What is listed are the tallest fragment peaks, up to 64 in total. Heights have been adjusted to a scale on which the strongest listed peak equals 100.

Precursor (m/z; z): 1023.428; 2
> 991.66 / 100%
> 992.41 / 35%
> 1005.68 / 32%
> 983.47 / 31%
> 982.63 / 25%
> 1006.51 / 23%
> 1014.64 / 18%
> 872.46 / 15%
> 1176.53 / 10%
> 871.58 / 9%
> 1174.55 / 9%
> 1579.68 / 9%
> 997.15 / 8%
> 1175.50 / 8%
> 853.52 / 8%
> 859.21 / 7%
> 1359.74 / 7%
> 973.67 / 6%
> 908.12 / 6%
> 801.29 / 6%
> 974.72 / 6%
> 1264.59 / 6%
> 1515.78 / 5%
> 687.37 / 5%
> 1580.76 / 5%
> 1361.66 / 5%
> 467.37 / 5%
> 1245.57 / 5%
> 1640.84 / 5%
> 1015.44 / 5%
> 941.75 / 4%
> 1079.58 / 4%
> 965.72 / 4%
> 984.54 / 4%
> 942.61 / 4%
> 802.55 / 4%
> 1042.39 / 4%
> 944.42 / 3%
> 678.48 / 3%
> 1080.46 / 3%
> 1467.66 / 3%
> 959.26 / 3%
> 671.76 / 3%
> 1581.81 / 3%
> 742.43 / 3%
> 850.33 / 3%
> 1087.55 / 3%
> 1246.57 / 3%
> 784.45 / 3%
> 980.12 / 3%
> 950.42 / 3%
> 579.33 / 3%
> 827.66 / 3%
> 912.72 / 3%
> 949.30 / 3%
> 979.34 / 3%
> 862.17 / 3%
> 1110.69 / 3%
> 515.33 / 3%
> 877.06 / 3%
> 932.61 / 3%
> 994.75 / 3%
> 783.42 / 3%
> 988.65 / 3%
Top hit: GTGNHGYNASTDEYGDM(ox)LK
Confidence: very high, 99%
Mods: oxidation on M17; Elemental formula: C84H124N24O34S; Calculated mass: 2044.8432 Da; Backbone bonds with an ion: 9 of 18; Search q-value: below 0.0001; Residues the ladder does not order: G1-T2, G3-H5, G6-Y7, T11-D12, G15-K19
Ion assignments: 467.37: b_5, 579.33: y_5, 687.37: b_7, 742.43: y_6, 783.42: b_8-H2O, 784.45: b_8-NH3, 801.29: b_8, 853.52: y_7-H2O, 871.58: y_7, 872.46: b_9, 944.42: y_17 2+, 1014.64: precursor-H2O 2+, 1087.55: y_9, 1174.55: y_10, 1245.57: y_11, 1246.57: y_11 iso1, 1359.74: y_12, 1467.66: b_14, 1579.68: y_14, 1580.76: y_14 iso1

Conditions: Organisms in this study: Bathymodiolus thermophilus and Bathymodiolus azoricus. Sample details: material: gill tissue. Proteolysis was carried out with trypsin. The fragment scans are low resolution (about ±0.5 m/z).